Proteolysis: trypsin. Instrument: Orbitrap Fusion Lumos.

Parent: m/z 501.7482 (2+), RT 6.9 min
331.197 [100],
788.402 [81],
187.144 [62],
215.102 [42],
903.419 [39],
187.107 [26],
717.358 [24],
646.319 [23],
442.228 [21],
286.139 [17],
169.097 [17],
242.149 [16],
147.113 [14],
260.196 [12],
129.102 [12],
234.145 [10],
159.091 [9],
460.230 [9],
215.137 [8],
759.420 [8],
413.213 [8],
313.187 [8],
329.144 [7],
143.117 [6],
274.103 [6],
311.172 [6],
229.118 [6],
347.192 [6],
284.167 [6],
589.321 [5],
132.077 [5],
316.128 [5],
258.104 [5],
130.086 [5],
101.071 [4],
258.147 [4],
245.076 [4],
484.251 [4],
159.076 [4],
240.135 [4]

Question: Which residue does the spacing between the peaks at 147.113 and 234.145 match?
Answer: The gap comes to 87.032. The residue that fits is serine (S), residue mass 87.032.

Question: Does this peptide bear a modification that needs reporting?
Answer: No, nothing to report.

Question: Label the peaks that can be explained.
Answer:
y1-H2O: 129.102
y1-NH3: 130.086
y1: 147.113
immonium W: 159.091
a2: 187.107
b2: 215.102
y2: 234.145
a3: 258.147
b3: 286.139
y3-H2O: 313.187
int WE: 316.128
y3: 331.197
y4-H2O: 442.228
y5: 646.319
y6: 717.358
y8: 903.419

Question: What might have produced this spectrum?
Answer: VDAAWEPSK (0.99)

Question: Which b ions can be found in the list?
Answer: b2 and b3.

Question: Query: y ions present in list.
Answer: y1, y2, y3, y5, y6 and y8.